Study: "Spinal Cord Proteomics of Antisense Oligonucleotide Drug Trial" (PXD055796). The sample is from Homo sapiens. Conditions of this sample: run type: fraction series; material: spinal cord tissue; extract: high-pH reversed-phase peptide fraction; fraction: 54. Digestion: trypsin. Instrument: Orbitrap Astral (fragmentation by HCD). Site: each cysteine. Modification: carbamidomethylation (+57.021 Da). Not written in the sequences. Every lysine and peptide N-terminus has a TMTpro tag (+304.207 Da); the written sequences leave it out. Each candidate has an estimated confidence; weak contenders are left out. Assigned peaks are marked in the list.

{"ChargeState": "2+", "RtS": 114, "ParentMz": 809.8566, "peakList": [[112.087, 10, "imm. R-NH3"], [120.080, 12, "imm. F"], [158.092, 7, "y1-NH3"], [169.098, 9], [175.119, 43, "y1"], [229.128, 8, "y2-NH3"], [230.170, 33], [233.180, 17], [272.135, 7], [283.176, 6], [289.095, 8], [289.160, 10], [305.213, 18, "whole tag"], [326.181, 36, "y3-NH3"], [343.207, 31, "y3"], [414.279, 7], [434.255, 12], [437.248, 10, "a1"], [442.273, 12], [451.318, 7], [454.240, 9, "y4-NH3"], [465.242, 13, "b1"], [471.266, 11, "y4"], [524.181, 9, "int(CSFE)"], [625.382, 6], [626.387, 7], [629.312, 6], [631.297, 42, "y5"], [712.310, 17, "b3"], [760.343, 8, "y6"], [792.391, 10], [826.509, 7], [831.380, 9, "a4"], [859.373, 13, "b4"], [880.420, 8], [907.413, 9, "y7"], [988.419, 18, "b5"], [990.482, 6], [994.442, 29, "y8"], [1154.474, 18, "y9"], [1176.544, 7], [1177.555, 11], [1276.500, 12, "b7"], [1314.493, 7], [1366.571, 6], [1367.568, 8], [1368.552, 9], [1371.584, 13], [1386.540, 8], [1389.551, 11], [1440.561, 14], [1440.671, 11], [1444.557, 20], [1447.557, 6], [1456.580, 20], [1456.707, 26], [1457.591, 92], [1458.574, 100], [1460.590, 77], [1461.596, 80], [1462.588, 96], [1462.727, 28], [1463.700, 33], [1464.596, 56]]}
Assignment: CCSFECQPAR (prob. 0.99)
Mods: only the fixed ones
Monoisotopic mass: 1617.7023 Da
Precursor mass error: -2.2 ppm
Bond coverage: 8 of 9
Taxon: Homo sapiens
Neutral mass: 1617.699 Da
Order not fixed by the main ion series: P8-A9